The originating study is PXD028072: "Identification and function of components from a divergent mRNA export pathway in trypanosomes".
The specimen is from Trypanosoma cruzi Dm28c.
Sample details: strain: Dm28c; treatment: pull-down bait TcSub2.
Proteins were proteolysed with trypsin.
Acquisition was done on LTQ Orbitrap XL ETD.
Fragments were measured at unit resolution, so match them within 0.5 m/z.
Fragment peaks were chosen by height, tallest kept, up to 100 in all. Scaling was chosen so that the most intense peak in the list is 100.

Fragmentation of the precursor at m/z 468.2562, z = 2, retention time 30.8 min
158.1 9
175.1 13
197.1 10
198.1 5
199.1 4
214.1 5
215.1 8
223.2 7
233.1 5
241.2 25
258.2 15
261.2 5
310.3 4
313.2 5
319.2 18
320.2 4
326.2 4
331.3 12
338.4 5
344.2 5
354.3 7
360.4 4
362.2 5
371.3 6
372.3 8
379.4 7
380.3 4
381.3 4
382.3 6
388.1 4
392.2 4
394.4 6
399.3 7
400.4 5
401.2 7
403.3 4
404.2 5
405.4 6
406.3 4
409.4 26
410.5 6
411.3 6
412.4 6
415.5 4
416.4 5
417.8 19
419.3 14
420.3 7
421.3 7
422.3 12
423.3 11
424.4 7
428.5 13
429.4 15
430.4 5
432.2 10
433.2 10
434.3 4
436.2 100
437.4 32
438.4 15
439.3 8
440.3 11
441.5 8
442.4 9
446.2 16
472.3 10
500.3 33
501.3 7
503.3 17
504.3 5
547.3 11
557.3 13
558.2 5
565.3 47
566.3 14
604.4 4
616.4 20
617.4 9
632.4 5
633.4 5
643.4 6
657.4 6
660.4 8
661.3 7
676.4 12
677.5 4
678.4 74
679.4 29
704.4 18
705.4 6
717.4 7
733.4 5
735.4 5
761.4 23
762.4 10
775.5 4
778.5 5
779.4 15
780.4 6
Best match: TRLEGFGR (99%)
Modifications: none
Molecular formula: C40H66N14O12
Mass error: -0.7 ppm
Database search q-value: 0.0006
Measured neutral mass: 934.498 Da
Peak annotations: 175.1 = y1, 436.2 = y4, 565.3 = y5, 678.4 = y6, 417.8 = y7++, 258.2 = b2, 371.3 = b3, 500.3 = b4, 557.3 = b5, 704.4 = b6, 761.4 = b7, 158.1 = y1-NH3, 214.1 = y2-H2O, 215.1 = y2-NH3, 362.2 = y3-NH3, 419.3 = y4-NH3, 547.3 = y5-H2O, 660.4 = y6-H2O, 241.2 = b2-NH3, 354.3 = b3-NH3, 472.3 = a4, 676.4 = a6, 437.4 = y4 iso1, 501.3 = b4 iso1, 558.2 = b5 iso1, 566.3 = y5 iso1, 679.4 = y6 iso1, 705.4 = b6 iso1, 762.4 = b7 iso1